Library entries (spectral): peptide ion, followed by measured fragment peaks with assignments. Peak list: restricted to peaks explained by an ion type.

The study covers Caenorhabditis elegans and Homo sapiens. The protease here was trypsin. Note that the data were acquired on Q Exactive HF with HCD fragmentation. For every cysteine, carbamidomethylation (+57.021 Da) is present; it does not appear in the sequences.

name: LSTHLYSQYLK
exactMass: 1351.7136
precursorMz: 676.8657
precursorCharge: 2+
mz_values: [147.113,129.103,136.076,110.072,130.087,101.072,201.124,173.129,260.197,914.499,216.098,439.230,526.286,239.113,251.150]
intensity_values: [100,66,64,62,48,25,20,20,17,14,14,13,12,11,11]
annotation: ["y1","y1-18","imm(Y)","imm(H)","y1-17","imm(Q)","b2","a2","y2","y7","internal-SQ","b4","y8^2","internal-TH","internal-HL"]
Conf.: 0.99

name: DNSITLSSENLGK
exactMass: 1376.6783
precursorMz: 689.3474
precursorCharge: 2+
mz_values: [299.098,230.077,948.502,317.109,734.370,129.102,147.113,204.134,847.454,173.129,201.124,130.087,215.139,431.260,531.242,244.091,647.336,317.218,412.184,171.113,102.055,212.067,202.083,187.144,186.123,213.051]
intensity_values: [100,68,58,45,43,33,32,25,24,19,18,17,17,17,15,15,14,13,12,12,12,12,11,11,11,11]
annotation: ["b3-18","b2","y9","b3","y7","y1-18","y1","y2","y8","internal-SI-28","internal-SI","y1-17","internal-IT","y4","b5","internal-EN","y6","y3","b4-18","internal-LG","imm(E)","b2-18","a2","internal-IT-28","y2-18","b2-17"]
Conf.: 0.99